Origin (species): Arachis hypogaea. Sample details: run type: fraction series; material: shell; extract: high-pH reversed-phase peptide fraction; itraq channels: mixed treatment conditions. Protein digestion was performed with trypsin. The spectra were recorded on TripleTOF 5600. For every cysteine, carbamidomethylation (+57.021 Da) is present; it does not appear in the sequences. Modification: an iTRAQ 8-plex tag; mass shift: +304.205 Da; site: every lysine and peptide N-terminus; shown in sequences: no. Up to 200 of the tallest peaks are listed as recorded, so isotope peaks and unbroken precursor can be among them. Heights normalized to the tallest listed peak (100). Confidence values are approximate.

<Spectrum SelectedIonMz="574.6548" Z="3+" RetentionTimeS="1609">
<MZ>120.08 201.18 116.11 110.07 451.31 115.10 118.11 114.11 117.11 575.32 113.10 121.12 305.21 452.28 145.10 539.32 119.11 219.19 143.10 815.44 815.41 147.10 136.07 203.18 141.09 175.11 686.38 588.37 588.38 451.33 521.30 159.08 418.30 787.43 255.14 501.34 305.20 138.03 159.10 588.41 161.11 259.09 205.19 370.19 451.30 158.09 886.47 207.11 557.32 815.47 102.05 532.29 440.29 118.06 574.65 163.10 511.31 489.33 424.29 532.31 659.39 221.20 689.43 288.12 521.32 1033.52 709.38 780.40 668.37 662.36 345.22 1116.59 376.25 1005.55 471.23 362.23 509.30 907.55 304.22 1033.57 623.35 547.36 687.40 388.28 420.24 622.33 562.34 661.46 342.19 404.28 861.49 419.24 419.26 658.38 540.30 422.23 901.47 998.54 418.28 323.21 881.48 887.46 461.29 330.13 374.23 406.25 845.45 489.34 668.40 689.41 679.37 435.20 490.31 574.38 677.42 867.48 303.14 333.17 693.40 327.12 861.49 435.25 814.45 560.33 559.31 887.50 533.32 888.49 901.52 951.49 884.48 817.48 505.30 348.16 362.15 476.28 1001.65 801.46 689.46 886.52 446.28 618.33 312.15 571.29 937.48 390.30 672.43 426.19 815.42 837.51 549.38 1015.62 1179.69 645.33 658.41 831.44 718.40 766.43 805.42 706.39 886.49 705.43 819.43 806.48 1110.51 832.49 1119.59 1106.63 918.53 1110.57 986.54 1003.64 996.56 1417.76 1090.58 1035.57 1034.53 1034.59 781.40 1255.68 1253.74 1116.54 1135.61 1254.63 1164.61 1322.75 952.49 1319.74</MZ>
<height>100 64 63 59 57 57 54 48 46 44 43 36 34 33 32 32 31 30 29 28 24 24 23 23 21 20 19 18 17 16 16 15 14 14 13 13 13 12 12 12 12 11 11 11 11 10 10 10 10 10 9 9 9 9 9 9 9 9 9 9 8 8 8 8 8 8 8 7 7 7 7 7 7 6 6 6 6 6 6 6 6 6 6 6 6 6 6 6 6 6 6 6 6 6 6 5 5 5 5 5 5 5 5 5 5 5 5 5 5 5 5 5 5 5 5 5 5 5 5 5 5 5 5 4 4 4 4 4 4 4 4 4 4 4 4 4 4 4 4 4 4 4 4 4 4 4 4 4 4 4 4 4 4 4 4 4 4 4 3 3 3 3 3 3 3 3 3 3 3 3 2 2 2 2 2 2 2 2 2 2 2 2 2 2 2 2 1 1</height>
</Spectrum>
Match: FSFEAFTHK
Certainty: firm, 99%
Not ruled out: none close
Modifications: only the fixed ones
Chemical formula: C68[13C]14H120N18[15N]2O20
Precursor mass error: +1.6 ppm
Bond coverage: 8 of 8
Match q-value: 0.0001
Neutral mass: 1720.943 Da
Interpreted peaks:
  114.11 reporter
  115.10 reporter
  116.11 reporter
  117.11 reporter
  118.11 reporter
  119.11 reporter
  121.12 reporter
  345.22 y(3) 2+
  424.29 a(1)
  451.31 y(1)
  452.28 b(1)
  511.31 a(2)
  521.30 b(2)-H2O
  539.32 b(2)
  574.65 prec 3+
  588.38 y(2)
  658.38 a(3)
  668.37 b(3)-H2O
  686.38 b(3)
  689.43 y(3)
  815.41 b(4)
  861.49 prec 2+
  886.47 b(5)
  907.55 y(5)
  1005.55 a(6)
  1033.52 b(6)
  1116.59 b(7)-H2O